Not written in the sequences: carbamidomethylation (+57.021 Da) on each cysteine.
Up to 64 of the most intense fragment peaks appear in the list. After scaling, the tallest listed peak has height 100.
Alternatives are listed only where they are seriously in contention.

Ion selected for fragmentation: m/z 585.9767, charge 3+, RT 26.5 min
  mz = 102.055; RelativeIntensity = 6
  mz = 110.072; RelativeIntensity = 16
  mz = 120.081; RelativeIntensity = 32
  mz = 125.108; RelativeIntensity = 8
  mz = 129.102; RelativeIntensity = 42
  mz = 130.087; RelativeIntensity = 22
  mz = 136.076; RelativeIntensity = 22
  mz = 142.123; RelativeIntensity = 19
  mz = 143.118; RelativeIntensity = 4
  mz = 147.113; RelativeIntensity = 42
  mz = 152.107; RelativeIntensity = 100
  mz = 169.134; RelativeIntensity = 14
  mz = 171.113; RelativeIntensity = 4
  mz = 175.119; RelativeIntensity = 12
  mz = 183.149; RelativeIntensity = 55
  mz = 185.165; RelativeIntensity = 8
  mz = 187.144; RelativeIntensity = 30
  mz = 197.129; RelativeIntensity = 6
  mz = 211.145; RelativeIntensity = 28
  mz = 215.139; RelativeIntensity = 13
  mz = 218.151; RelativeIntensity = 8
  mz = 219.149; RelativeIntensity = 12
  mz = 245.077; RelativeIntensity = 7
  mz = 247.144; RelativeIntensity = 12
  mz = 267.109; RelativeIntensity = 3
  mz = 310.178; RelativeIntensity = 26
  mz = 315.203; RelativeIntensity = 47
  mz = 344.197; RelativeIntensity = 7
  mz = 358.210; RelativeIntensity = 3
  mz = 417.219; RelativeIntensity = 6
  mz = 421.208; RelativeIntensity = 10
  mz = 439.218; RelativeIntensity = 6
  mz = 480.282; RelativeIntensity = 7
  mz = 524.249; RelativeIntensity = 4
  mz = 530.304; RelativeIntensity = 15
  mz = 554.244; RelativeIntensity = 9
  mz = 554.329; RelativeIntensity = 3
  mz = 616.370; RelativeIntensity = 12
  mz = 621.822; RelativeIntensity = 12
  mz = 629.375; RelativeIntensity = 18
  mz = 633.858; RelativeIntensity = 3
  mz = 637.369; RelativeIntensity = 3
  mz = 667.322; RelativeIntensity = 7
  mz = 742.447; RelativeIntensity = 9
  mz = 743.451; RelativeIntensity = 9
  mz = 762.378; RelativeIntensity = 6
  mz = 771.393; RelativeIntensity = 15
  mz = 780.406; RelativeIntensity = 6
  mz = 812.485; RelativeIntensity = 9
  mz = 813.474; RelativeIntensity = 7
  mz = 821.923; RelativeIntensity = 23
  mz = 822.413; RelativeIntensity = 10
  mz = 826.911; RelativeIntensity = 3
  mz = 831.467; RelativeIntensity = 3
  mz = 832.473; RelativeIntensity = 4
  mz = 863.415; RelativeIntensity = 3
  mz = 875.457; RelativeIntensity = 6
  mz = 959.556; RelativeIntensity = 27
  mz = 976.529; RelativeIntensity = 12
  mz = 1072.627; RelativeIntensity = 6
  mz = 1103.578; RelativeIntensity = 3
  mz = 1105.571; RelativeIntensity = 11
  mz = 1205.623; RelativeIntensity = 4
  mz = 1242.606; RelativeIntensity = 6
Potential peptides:
1) LTGLEHEK[Crotonyl]LLDEYK, 0.99
Protein match: DNA gyrase subunit A (gyrA, P0AES4)
Residues: 466-479
Interpreted peaks:
- imm E, 102.06
- imm H, 110.07
- y1-H2O, 129.10
- y1-NH3, 130.09
- imm Y, 136.08
- y1, 147.11
- a2, 187.14
- b2-H2O, 197.13
- b2, 215.14
- y2, 310.18
- y3-H2O, 421.21
- y3, 439.22
- y4, 554.24
- y9^2, 621.82
- y5, 667.32
- b7-H2O, 762.38
- y12^2, 771.39
- y6, 780.41
- y13^2, 821.92
- b8, 976.53
- y8, 1105.57

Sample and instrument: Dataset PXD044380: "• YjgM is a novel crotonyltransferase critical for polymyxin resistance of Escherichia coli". The analysed material came from Escherichia coli. Sample details: material: whole-cell protein; genotype: wild type; extract: crotonyl-lysine peptide enrichment. Peptides were produced with trypsin as the protease. How were the spectra acquired? On Q Exactive, using HCD.